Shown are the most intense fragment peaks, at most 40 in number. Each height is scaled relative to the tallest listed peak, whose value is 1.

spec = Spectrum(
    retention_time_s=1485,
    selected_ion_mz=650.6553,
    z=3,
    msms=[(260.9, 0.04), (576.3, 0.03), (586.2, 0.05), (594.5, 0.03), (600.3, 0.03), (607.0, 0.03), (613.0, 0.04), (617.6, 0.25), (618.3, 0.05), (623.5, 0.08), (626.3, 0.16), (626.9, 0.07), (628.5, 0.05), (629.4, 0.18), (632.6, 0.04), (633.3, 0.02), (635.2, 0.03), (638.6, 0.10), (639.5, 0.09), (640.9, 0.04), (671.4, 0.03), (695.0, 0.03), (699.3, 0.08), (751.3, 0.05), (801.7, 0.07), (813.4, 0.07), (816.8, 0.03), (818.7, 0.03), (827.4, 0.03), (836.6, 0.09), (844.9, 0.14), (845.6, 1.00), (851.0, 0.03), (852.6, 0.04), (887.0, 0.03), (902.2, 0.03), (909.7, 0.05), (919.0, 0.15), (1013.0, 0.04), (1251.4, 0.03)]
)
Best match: LM(+15.99)STIHPEGNQFM(+15.99)IATK
Match confidence: 99%
Molecular formula: C84H136N22O27S2
Mass error: +2.8 ppm
Share of listed intensity explained: 53%
Cleavages seen: 4 of 16
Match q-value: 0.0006
Peak assignments: {"617.6": "y11-18^2", "626.3": "y11^2", "671.4": "a6", "695.0": "y12^2", "699.3": "b6", "836.6": "y15-18^2 or y7-18", "845.6": "y15^2", "919.0": "y16^2", "1251.4": "y11"}

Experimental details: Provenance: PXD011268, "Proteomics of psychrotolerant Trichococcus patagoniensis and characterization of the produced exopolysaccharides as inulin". The sample is from Trichococcus patagoniensis. Cells lysed by French press; 40 µg protein run briefly on SDS gel, Coomassie stained, reduced and carbamidomethylated, cut into 4 slices, in-gel trypsin digestion; nanoLC–LTQ-Orbitrap XL MS/MS. Peptides were generated by digestion with trypsin. Fragmentation type: CID. Fragment tolerance: 0.5 m/z.